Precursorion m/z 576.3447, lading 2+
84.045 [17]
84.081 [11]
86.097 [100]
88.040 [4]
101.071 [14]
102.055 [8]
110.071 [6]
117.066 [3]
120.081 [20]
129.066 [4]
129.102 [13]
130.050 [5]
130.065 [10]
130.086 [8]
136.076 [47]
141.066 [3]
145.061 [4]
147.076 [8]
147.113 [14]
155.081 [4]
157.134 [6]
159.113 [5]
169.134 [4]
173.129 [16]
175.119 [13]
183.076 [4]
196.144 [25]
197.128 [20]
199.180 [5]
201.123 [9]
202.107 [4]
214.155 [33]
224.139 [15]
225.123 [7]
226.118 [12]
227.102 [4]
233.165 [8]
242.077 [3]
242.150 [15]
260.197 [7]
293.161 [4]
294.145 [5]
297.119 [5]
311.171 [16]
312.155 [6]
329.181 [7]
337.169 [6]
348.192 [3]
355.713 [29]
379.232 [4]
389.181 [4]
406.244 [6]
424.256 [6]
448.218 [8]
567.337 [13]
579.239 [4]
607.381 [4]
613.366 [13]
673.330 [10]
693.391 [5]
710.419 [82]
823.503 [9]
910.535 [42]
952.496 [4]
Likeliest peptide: QLSLPPELVR
Conf.: 0.99
Theoretical neutral mass: 1150.6710 Da
Precursor error: +3.3 ppm
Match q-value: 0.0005
Neutral mass: 1150.675 Da
Peak identities: 84.045 imm E-H2O, 86.097 imm L/I, 101.071 a1, 102.055 imm E, 173.129 LS-CO internal, 175.119 y1, 201.123 LS internal, 214.155 a2, 224.139 b2-H2O, 225.123 b2-NH3, 227.102 PE internal, 242.150 b2, 311.171 b3-H2O, 312.155 b3-NH3, 329.181 b3, 355.713 y6^2, 424.256 b4-H2O, 567.337 precursor-H2O^2, 613.366 y5, 693.391 y6-NH3, 710.419 y6, 823.503 y7, 910.535 y8

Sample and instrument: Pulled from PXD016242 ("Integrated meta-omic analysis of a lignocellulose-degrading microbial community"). Experimental condition: organism: SEM1b microbial consortium (Ruminiclostridium thermocellum, Coprothermobacter proteolyticus, Methanothermobacter thermautotrophicus and others); material: cells from culture; medium: spruce cellulose medium; time: 13 h. Enzyme: trypsin. The peptide ions were fragmented by HCD; the mass spectrometer was Q Exactive.